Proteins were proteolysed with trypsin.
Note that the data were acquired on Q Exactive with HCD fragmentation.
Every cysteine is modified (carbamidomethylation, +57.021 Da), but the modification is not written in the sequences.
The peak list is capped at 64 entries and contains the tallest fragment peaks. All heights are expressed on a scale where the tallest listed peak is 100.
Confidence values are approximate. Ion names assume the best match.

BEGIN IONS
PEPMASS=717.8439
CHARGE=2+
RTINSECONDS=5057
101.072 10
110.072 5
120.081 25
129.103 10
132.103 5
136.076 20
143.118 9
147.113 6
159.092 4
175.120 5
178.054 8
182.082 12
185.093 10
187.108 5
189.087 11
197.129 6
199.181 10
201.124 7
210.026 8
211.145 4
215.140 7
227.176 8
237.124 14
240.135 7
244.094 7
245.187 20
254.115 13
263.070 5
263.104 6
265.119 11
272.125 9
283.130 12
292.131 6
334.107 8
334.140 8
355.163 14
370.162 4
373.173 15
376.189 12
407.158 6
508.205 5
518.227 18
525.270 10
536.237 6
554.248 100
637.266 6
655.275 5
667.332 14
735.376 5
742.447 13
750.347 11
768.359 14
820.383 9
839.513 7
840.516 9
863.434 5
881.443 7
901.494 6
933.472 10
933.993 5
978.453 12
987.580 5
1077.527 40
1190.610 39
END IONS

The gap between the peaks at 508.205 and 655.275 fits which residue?
Peak-to-peak difference 147.070; matches phenylalanine (F), residue mass 147.068.

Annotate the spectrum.
101.072 is Imm-Q, 120.081 is Imm-F, 136.076 is Imm-Y, 182.082 is y1+, 237.124 is a2+, 254.115 is internal PSS-H2O, 265.119 is b2+, 272.125 is internal PSS, 283.130 is y2+, 370.162 is y3+, 373.173 is internal PSST, 376.189 is internal DFL, 407.158 is internal YQD, 508.205 is b4+, 536.237 is y5-H2O+, 554.248 is y5+, 637.266 is b5-H2O+, 655.275 is b5+, 667.332 is y6+, 750.347 is b6-H2O+, 768.359 is b6+, 863.434 is b7-H2O+, 881.443 is b7+

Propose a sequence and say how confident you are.
TYQDFLIPSSTY (confidence 99%)

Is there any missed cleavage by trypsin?
Count: 0.

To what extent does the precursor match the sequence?
Against the calculated m/z of 717.8430, the error is +1.2 ppm.

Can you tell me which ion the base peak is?
It is y5+ at m/z 554.248: the last 5 residues (PSSTY), charge 1+.

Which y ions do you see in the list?
y1, y2, y3, y5 and y6.